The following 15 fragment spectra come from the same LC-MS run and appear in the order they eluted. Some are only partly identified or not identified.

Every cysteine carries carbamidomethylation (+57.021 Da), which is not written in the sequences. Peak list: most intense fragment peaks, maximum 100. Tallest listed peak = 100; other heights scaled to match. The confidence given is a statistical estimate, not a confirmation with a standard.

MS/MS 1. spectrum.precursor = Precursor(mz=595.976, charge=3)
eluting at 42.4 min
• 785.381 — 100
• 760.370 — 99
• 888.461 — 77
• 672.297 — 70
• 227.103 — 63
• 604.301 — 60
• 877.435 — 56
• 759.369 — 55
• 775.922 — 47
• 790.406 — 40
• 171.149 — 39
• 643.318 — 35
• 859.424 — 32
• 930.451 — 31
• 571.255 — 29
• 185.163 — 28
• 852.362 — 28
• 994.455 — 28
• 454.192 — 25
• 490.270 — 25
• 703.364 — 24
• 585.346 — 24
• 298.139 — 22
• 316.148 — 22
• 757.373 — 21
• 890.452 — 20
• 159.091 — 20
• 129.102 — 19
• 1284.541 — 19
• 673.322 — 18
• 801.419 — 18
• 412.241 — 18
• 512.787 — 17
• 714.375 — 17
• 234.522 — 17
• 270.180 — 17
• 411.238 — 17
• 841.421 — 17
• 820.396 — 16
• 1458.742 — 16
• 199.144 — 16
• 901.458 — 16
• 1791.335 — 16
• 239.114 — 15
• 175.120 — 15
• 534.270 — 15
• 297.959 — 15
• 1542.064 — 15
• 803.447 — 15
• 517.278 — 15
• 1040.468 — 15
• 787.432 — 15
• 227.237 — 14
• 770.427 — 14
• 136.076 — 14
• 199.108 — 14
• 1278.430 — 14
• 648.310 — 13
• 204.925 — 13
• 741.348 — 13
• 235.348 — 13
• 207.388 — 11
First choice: S(+27.99)SRPDTLLSSEQRPGK 30% / SS(+27.99)RPDTLLSSEQRPGK 30% / (+27.99)-SSRPDTLLSSEQRPGK 30%
Too few site-determining ions to place the modification firmly.
Organism: Mus musculus
Assignments under the best match:
  785.381 b7
  888.461 y8
  672.297 b6
  571.255 b5
  585.346 y5
  129.102 y1-H2O
  801.419 y7
  714.375 y13++
  820.396 b15++

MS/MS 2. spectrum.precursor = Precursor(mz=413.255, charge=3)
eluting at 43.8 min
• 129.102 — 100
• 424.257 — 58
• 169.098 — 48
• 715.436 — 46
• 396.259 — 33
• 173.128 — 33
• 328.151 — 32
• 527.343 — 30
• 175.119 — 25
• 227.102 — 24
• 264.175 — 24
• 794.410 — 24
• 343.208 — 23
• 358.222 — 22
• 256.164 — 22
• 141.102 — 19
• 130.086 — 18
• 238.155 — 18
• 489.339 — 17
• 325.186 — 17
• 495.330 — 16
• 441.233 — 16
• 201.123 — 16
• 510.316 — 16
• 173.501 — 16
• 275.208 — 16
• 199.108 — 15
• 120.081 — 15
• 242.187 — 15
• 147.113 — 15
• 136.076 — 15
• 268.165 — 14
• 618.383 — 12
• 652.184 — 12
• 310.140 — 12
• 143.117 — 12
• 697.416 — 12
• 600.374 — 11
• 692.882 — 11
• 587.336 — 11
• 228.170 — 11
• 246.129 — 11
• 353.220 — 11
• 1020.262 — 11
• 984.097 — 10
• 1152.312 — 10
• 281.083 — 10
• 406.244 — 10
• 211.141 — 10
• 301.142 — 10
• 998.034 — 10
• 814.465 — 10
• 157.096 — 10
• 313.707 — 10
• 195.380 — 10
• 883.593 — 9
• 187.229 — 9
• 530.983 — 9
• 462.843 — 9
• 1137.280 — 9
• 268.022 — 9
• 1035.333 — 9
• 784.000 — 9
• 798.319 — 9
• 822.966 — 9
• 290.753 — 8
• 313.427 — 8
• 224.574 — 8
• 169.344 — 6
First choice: (+27.99)-KVPAVPETLKK 90%
Elemental formula: C57H100N14O16 | Cleavages seen: 9 of 10 | Organism: Mus musculus | Order taken from the database: T8-L9
Assignments:
  129.102 a1
  424.257 b4
  715.436 y6
  396.259 a4
  328.151 int. PET
  358.222 y6++
  256.164 b2
  130.086 y1-NH3
  238.155 b2-H2O
  489.339 y4
  441.233 int. PETL
  275.208 y2
  147.113 y1
  268.165 int. VPA
  618.383 y5
  310.140 int. PET-H2O
  697.416 y6-H2O
  600.374 y5-H2O
  228.170 a2
  353.220 b3
  406.244 b4-H2O
  157.096 b1

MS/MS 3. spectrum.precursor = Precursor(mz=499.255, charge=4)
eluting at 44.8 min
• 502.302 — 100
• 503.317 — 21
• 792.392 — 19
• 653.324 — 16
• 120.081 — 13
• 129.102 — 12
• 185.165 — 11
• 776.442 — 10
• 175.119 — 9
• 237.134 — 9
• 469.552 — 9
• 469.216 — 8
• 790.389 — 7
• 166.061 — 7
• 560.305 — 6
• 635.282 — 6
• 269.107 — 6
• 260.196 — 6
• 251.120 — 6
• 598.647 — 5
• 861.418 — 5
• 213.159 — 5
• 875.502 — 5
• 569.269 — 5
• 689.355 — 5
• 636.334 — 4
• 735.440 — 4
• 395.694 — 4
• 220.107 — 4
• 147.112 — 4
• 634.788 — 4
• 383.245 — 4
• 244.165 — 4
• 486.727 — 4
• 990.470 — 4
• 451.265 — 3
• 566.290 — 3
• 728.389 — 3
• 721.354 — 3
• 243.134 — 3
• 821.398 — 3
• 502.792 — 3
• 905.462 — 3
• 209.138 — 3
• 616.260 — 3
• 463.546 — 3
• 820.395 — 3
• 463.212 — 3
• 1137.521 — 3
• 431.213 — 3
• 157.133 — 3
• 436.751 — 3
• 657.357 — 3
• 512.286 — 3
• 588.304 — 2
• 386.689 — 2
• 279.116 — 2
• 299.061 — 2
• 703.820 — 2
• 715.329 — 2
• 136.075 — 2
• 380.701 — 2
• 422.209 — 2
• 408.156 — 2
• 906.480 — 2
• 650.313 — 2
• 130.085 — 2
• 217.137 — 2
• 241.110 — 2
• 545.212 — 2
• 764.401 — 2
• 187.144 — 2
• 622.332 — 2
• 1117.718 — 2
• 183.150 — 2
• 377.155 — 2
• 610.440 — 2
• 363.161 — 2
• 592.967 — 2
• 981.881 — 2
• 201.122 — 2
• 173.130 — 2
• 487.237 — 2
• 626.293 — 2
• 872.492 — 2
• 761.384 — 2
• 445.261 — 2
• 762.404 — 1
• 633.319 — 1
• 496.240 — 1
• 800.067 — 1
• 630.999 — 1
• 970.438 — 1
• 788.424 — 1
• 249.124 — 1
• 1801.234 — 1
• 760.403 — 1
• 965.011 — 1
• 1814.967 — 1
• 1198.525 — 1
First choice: SLPIYS(+27.99)PEKVEDYRNR 15% / (+27.99)-SLPIYSPEKVEDYRNR 15% / another sequence or form 70%
Too few site-determining ions to place the modification firmly.
Assignments under the best match:
  792.392 y12++
  653.324 y10++
  175.119 y1
  689.355 b6
  636.334 b11++
  566.290 y13+++
  136.075 Imm-Y
  201.122 b2
  173.130 a2
  445.261 y3

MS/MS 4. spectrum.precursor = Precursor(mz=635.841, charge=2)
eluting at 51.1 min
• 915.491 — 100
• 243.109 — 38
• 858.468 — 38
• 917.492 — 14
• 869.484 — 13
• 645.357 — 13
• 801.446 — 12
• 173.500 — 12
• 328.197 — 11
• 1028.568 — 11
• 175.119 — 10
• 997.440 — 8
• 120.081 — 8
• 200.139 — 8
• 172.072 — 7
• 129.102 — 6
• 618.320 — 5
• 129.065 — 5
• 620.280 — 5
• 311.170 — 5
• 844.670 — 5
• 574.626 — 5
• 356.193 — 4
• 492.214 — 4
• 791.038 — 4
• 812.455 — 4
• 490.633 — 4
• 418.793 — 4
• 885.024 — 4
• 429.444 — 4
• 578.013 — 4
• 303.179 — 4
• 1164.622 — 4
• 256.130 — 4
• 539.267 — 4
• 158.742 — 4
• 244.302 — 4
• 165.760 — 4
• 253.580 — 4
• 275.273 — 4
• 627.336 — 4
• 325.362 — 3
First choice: AGNLGGGVVT(+27.99)IER 85% / another sequence or form 15%
Elemental formula: C53H91N17O19 | Cleavages seen: 7 of 12 | Organism: Mus musculus | Order taken from the database: A1-G2, G7-V8, V9-E12
Assignments:
  915.491 y9
  243.109 b3
  858.468 y8
  645.357 y5
  801.446 y7
  328.197 a4
  1028.568 y10
  175.119 y1
  172.072 int. GN
  129.065 b2
  356.193 b4

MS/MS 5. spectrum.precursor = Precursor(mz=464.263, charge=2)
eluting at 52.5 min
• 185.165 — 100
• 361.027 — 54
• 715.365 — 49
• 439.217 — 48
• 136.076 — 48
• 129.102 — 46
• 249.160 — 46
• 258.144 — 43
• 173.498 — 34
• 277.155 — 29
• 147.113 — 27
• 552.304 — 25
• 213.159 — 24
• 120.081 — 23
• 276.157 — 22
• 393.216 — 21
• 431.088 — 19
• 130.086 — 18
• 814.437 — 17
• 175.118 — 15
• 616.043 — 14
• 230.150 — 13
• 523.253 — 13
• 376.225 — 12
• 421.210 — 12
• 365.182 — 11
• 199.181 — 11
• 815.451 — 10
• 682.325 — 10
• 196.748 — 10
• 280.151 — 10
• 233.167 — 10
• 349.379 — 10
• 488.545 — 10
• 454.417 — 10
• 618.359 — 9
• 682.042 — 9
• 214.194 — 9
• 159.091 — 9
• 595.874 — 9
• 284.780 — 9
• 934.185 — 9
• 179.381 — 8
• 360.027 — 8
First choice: IVYLYT(+27.99)K 90%
Elemental formula: C46H70N8O12 | Cleavages seen: 6 of 6 | Organism: Mus musculus | Order taken from the database: none
Assignments:
  185.165 a2
  715.365 y5
  439.217 y3
  136.076 Imm-Y
  129.102 y1-H2O
  249.160 int. YL-CO
  258.144 y2-H2O
  277.155 int. YL
  147.113 y1
  552.304 y4
  213.159 b2
  276.157 y2
  130.086 y1-NH3
  814.437 y6
  376.225 b3
  421.210 y3-H2O

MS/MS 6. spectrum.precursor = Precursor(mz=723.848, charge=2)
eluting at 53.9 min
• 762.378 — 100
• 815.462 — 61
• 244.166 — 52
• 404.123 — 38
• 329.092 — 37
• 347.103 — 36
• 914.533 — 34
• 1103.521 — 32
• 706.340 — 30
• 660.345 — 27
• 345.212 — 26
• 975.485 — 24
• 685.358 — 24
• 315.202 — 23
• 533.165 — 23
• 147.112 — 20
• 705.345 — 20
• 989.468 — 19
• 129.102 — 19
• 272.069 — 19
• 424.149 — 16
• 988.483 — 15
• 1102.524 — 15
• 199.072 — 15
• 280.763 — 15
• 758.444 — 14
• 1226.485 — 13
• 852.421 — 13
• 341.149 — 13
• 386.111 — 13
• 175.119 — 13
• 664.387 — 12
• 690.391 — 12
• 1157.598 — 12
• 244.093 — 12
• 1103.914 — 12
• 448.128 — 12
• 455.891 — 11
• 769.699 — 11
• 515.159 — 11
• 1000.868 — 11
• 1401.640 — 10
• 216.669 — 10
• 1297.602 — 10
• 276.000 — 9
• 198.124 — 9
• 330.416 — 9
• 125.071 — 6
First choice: (+27.99)-CTGGEVGATSALAPK 85% / another sequence or form 15%
Elemental formula: C59H99N17O23S | Cleavages seen: 9 of 14 | Organism: Mus musculus | Order taken from the database: C1-T2, A8-L12
Assignments:
  815.462 y9
  244.166 y2
  404.123 b4
  329.092 b3-H2O
  347.103 b3
  914.533 y10
  315.202 y3
  533.165 b5
  147.112 y1
  129.102 y1-H2O
  272.069 b2-H2O
  758.444 y8
  386.111 b4-H2O
  1157.598 y13
  244.093 int. GGE
  515.159 b5-H2O

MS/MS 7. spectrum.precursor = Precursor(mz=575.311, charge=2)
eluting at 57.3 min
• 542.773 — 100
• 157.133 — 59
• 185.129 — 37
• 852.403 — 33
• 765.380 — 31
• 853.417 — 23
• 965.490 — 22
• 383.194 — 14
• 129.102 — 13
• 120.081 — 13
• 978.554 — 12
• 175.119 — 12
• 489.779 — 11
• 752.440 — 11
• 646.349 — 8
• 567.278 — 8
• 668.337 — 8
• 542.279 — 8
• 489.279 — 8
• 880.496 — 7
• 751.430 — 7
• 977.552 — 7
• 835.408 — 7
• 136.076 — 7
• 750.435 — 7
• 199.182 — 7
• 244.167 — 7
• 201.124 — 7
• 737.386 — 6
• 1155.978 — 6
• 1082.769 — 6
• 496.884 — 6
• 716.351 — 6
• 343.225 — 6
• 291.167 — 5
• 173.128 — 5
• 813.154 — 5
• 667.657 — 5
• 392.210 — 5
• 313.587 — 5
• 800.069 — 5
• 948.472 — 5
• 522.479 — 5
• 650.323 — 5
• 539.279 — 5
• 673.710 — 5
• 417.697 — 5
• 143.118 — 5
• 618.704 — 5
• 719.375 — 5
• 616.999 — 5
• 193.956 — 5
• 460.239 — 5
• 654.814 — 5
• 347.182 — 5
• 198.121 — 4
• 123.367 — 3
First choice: ALLSPT(+27.99)FTSGK 65% / ALLSPTFT(+27.99)SGK 20% / another sequence or form 15%
Too few site-determining ions to place the modification firmly.
Assignments under the best match:
  157.133 a2
  185.129 b2
  852.403 y8
  765.380 y7
  965.490 y9
  383.194 y7++
  129.102 y1-H2O
  120.081 Imm-F
  668.337 y6
  291.167 y3
  392.210 y4
  948.472 y9-NH3
  650.323 y6-H2O
  539.279 y5
  417.697 y8-H2O++

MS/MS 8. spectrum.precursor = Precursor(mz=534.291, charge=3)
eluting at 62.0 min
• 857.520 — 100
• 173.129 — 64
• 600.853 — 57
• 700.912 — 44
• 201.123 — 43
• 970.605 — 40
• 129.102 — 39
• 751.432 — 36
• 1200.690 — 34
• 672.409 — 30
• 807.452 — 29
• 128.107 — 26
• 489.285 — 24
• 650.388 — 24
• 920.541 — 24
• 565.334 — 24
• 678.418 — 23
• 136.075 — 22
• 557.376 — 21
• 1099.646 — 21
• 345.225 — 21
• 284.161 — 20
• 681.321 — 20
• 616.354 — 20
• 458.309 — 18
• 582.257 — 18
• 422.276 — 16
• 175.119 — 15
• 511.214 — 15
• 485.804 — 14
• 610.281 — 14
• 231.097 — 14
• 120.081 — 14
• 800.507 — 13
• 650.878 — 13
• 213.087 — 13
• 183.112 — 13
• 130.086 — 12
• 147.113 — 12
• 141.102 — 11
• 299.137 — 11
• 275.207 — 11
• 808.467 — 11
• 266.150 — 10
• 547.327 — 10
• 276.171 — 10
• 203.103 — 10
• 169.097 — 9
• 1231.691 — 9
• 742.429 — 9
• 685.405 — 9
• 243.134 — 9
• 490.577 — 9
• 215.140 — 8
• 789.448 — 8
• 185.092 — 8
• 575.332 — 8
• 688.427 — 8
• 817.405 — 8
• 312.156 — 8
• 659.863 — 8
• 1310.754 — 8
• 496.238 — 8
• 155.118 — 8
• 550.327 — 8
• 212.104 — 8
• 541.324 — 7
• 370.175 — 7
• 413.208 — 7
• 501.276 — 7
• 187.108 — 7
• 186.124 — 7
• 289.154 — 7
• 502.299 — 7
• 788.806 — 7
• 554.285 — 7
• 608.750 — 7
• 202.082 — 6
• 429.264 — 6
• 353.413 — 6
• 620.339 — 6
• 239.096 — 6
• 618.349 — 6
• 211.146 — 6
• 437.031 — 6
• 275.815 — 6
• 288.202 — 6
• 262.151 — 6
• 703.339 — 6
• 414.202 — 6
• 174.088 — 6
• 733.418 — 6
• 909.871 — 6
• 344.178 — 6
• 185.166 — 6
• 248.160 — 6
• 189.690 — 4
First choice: APNSPDVLEIE(+14.02)FKK 90%
Elemental formula: C73H117N17O23 | Cleavages seen: 11 of 13 | Organism: Mus musculus | Order taken from the database: A1-P2, P5-D6
Assignments:
  129.102 y1-H2O
  807.452 y6
  920.541 y7
  565.334 y4
  678.418 y5
  681.321 b7
  616.354 y10++
  582.257 b6
  422.276 y3
  120.081 Imm-F
  130.086 y1-NH3
  147.113 y1
  141.102 a2
  275.207 y2
  547.327 y4-H2O
  169.097 b2
  1231.691 y10
  789.448 y6-H2O
  659.863 y11++
  370.175 b4

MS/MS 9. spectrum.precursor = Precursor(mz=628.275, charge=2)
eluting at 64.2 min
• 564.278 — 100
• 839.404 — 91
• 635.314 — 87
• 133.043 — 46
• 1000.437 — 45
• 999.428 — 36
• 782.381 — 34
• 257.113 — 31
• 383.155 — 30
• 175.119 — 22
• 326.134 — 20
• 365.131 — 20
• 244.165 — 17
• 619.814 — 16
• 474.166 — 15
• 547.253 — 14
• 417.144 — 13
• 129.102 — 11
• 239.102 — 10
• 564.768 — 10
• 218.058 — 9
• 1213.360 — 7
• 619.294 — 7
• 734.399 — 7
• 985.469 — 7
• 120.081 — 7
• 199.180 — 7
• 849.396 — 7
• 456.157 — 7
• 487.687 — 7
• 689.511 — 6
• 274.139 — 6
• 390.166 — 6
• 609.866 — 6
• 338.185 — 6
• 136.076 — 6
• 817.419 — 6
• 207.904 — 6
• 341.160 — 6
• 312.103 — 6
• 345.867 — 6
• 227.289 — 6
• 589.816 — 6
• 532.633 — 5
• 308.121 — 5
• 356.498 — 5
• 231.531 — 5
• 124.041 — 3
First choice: (+27.99)-EVCGFAPYER 85% / another sequence or form 15%
Elemental formula: C55H78N14O18S | Cleavages seen: 6 of 9 | Organism: Mus musculus | Order taken from the database: E1-V2, P7-E9
Assignments:
  564.278 y4
  839.404 y7
  635.314 y5
  133.043 Imm-C(cam)
  1000.437 y8 M+1
  999.428 y8
  782.381 y6
  257.113 b2
  175.119 y1
  365.131 int. CGF
  474.166 b4
  547.253 y4-NH3
  417.144 b3
  239.102 b2-H2O
  218.058 int. CG
  120.081 Imm-F
  456.157 b4-H2O
  390.166 int. PYE
  136.076 Imm-Y

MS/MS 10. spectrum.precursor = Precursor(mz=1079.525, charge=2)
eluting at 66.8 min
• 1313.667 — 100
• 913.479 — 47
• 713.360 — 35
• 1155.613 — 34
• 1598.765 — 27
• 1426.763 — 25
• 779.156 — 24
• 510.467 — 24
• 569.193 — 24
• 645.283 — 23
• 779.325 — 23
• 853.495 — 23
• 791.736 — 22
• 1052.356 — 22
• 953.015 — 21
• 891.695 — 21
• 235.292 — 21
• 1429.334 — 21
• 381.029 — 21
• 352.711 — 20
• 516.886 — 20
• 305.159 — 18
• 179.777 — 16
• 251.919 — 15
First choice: WNTDNTLGTEITVED(-18.01)QLAR 35% / WNTDNTLGTEITVE(-18.01)DQLAR 5% / another sequence or form 60%
Too few site-determining ions to place the modification firmly.
Assignments under the best match:
  1313.667 y12
  913.479 y8
  713.360 y6
  1155.613 y10
  1426.763 y13

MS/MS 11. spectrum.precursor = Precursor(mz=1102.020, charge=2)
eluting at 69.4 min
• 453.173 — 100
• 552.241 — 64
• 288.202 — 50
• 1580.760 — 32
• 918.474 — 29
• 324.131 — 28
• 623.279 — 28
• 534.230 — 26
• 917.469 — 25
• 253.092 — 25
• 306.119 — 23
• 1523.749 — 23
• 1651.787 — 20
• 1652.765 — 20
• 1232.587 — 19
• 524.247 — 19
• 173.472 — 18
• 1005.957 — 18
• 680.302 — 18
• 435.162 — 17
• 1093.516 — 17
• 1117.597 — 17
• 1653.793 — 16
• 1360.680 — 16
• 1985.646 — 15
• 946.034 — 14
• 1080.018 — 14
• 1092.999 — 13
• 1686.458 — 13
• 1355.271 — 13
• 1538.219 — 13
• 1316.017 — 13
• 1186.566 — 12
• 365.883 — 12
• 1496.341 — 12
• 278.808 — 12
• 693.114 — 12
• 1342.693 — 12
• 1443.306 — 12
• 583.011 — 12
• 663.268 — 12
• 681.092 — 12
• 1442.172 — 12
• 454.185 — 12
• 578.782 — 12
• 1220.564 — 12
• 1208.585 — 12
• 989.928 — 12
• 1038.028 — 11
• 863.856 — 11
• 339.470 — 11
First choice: (+27.99)-HSAEVAGYQDSIGQLESDLR 90%
Elemental formula: C92H143N27O36 | Cleavages seen: 10 of 19 | Organism: Mus musculus | Order taken from the database: H1-S2, Q9-D10, S11-I12, G13-D18, L19-R20
Assignments:
  453.173 b4
  552.241 b5
  288.202 y2
  1580.760 y14
  918.474 y8 M+1
  324.131 b3
  623.279 b6
  534.230 b5-H2O
  917.469 y8
  253.092 b2
  306.119 b3-H2O
  1523.749 y13
  1651.787 y15
  524.247 a5
  1005.957 b19-H2O++
  680.302 b7
  435.162 b4-H2O
  1093.516 prec-NH3++
  1117.597 y10
  1360.680 y12

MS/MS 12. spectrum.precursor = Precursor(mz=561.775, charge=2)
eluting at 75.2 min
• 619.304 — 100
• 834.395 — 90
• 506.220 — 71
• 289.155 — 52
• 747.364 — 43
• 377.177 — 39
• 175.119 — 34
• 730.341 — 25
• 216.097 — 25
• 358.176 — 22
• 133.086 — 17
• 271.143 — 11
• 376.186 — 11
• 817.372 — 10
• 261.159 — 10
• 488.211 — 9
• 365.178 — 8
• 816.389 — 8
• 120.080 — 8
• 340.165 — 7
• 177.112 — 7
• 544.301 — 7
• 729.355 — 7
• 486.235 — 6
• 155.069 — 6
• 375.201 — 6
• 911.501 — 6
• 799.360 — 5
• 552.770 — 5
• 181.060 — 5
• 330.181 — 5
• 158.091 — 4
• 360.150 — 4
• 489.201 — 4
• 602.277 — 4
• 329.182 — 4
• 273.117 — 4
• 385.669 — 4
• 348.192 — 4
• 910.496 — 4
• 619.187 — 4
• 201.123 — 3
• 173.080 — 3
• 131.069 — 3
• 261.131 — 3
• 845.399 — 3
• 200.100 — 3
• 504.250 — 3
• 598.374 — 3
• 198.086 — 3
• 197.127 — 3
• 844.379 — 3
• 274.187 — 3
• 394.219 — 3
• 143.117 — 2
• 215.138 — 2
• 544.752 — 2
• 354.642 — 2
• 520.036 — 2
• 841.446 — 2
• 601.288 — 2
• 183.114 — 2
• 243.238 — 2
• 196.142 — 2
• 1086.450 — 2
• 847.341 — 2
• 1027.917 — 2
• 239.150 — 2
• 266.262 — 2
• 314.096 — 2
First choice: (+27.99)-FLSQIESDR 85% / another sequence or form 15%
Elemental formula: C48H75N13O18 | Cleavages seen: 6 of 8 | Order taken from the database: F1-L2, S7-D8
Assignments:
  619.304 y5
  834.395 y7
  506.220 y4
  289.155 b2
  747.364 y6
  377.177 y3
  175.119 y1
  730.341 y6-NH3
  216.097 int. SQ
  358.176 b3-H2O
  271.143 b2-H2O
  376.186 b3
  817.372 y7-NH3
  261.159 a2
  488.211 y4-H2O
  365.178 y6-H2O++
  120.080 Imm-F
  486.235 b4-H2O
  552.770 prec-H2O++
  158.091 y1-NH3
  360.150 y3-NH3
  602.277 y5-NH3
  329.182 int. LSQ
  273.117 y2-NH3
  348.192 a3
  201.123 int. LS
  504.250 b4
  198.086 int. SQ-H2O
  601.288 y5-H2O
  183.114 int. LS-H2O

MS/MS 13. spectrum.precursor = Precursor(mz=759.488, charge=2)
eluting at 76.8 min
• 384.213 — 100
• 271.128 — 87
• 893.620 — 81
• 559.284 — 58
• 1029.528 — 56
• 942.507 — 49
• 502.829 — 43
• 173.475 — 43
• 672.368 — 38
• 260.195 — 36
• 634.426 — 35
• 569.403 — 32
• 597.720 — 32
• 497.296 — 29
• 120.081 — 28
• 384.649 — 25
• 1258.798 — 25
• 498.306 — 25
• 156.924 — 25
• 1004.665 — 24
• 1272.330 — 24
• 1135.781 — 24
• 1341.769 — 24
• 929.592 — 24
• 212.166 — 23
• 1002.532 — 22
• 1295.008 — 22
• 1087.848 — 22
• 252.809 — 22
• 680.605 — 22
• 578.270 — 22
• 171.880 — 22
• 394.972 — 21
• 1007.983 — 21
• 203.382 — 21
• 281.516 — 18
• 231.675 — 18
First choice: (+27.99)-ELLLQPVKPIVLK 85% / another sequence or form 15%
Elemental formula: C73H128N16O18 | Cleavages seen: 6 of 12 | Organism: Mus musculus | Order taken from the database: E1-L2, P6-K8, P9-V11, L12-K13
Assignments:
  384.213 b3
  271.128 b2
  893.620 y8
  502.829 y9-NH3++
  260.195 y2
  634.426 int. PVKPIV
  569.403 y5
  497.296 b4
  1258.798 b11
  1004.665 y9-NH3

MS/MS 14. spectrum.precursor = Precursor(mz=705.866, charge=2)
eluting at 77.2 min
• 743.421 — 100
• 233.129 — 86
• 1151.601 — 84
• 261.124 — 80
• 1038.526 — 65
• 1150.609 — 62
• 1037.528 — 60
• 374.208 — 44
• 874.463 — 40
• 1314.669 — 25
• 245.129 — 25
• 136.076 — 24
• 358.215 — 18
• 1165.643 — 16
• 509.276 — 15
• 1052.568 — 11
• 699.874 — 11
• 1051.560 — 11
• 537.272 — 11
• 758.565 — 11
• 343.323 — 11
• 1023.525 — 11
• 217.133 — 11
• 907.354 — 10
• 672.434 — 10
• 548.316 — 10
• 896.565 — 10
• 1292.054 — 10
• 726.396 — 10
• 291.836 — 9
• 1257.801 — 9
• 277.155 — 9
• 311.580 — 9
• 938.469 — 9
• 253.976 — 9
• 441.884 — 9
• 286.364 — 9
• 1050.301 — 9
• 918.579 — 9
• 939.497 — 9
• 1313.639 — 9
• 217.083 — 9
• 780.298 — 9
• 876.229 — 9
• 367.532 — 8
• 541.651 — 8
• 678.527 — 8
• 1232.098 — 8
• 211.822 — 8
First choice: PYLYMPFGIGPR 85% / another sequence or form 15%
Elemental formula: C69H99N15O15S | Cleavages seen: 4 of 11 | Organism: Mus musculus | Order taken from the database: P1-Y2, P6-R12
Assignments:
  743.421 y7
  233.129 a2
  261.124 b2
  1038.526 y9 M+1
  1150.609 y10
  1037.528 y9
  374.208 b3
  874.463 y8
  245.129 int. PF
  136.076 Imm-Y
  509.276 a4
  537.272 b4
  217.133 int. PF-CO
  726.396 y7-NH3
  277.155 int. YL

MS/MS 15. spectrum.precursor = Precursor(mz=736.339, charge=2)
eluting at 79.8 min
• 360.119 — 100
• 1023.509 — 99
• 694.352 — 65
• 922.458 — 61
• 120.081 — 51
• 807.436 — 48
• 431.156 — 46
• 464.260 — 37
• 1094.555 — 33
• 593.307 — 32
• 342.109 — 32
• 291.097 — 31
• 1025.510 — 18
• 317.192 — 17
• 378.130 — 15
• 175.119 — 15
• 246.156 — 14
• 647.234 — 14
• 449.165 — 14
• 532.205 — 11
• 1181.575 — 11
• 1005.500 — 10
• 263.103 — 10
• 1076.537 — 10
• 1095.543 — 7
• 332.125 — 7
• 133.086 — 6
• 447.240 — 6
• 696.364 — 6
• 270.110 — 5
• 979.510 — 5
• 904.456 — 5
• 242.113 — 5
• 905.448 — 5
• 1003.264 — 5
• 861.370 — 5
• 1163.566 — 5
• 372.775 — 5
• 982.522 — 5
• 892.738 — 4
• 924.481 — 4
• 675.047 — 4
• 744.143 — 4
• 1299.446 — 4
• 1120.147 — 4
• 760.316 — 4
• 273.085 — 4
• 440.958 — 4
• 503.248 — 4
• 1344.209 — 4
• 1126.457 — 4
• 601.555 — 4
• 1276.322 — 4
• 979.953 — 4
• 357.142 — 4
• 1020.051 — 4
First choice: (+27.99)-DFSATDLTEFAAR 85% / another sequence or form 15%
Elemental formula: C64H94N16O24 | Cleavages seen: 11 of 12 | Organism: Mus musculus | Order taken from the database: D1-F2
Assignments:
  360.119 b3-H2O
  1023.509 y9
  694.352 y6
  922.458 y8
  120.081 Imm-F
  807.436 y7
  431.156 b4-H2O
  464.260 y4
  1094.555 y10
  593.307 y5
  291.097 b2
  317.192 y3
  378.130 b3
  175.119 y1
  246.156 y2
  647.234 b6-H2O
  449.165 b4
  532.205 b5-H2O
  1181.575 y11
  1005.500 y9-H2O
  263.103 a2
  1076.537 y10-H2O
  447.240 y4-NH3
  904.456 y8-H2O
  905.448 y8-NH3
  861.370 b8-H2O
  1163.566 y11-H2O
  760.316 b7-H2O
  273.085 b2-H2O
  503.248 y9-H2O++

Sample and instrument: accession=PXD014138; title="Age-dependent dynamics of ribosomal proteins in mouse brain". The sample originates from Mus musculus. Sample details: strain: CD-1 IGS. The peptides result from digestion with trypsin. MS used: Orbitrap Fusion.